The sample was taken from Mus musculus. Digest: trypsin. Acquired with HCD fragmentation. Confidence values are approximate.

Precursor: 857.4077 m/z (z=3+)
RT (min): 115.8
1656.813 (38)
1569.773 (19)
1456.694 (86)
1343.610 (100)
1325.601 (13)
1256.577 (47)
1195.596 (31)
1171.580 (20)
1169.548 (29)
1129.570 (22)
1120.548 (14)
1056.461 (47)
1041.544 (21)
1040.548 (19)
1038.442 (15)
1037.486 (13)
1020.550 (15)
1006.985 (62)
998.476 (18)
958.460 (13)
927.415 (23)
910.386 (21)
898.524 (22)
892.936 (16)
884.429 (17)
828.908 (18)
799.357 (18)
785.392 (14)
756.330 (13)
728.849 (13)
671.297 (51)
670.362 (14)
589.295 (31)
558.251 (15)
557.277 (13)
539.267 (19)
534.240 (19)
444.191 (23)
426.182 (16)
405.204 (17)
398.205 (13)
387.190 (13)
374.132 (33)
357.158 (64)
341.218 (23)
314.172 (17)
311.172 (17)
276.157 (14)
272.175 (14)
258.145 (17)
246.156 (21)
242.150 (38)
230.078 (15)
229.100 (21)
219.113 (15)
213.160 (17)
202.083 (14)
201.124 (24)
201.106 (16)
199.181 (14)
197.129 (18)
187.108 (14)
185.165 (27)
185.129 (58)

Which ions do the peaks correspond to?
- y2 +EK, 276.157
- y3 +E, 405.204
- y4 +E, 534.240
- y5 +H, 671.297
- y6 +Q, 799.357
- y7 +Q, 927.415
- y8 +E, 1056.461
- y9 +L, 1169.548
- y10 +S, 1256.577
- y11 +S, 1343.610
- y12 +L, 1456.694
- y12²⁺, 728.849
- y13 +I, 1569.773
- y13²⁺, 785.392
- y14 +S, 1656.813
- y14²⁺, 828.908
- y15²⁺ +Q, 892.936
- y16²⁺ +M, 958.460
- y17²⁺ +P, 1006.985
- b2 +AL, 185.129
- b3 +G, 242.150
- b6 +SND, 558.251
- y2-H2O, 258.145
- y3-H2O, 387.190
- y7-NH3, 910.386
- y8-H2O, 1038.442
- y11-H2O, 1325.601
- y15-NH3²⁺, 884.429
- y17-NH3²⁺, 998.476
- b4-H2O, 311.172
- int PM-CO, 201.106
- int SI, 201.124
- int SN, 202.083
- int PM, 229.100
- int ND, 230.078
- int PMQ, 357.158
- int GSND, 374.132
- int PMQS, 444.191
- int PMQSI, 557.277
- int PMQSIL, 670.362

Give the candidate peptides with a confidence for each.
ALGSNDPMQSILSSLEQQHEEEK
Estimated confidence: confident
Other candidates: none